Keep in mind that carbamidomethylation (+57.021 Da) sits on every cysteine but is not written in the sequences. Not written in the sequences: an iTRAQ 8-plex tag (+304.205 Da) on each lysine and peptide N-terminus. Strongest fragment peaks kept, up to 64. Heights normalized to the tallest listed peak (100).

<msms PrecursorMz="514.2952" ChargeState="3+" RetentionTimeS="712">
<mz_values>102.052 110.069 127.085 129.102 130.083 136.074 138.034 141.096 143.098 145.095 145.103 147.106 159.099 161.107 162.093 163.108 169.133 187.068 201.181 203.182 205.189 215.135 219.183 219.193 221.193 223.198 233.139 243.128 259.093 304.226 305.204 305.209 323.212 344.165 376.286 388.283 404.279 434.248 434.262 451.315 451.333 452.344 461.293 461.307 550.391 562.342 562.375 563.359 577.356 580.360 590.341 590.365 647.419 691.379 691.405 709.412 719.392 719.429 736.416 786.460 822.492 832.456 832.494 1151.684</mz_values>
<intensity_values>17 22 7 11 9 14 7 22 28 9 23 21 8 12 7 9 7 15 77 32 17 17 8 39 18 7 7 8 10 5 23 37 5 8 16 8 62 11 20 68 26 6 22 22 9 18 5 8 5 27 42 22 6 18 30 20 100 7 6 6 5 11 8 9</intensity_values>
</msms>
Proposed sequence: VGEELEEK (high)
Modifications: only the fixed ones | Precursor error: +2.1 ppm | Share of listed intensity explained: 35% | Cleavages seen: 7 of 7 | Measured neutral mass: 1539.864 Da | Order not shown by the fragments: none
Marked peaks:
y1+: 451.315
y2+: 580.360
y3+: 709.412
y4+: 822.492
b1+: 404.279
b2+: 461.307
b3+: 590.341
b4+: 719.392
b5+: 832.456
y3-H2O+: 691.405
a1+: 376.286
a3+: 562.342

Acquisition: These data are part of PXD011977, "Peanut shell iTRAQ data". Species sampled: Arachis hypogaea. Experimental condition: run type: fraction series; material: shell; extract: high-pH reversed-phase peptide fraction; itraq channels: mixed treatment conditions. Cleavage enzyme: trypsin. Run on TripleTOF 5600.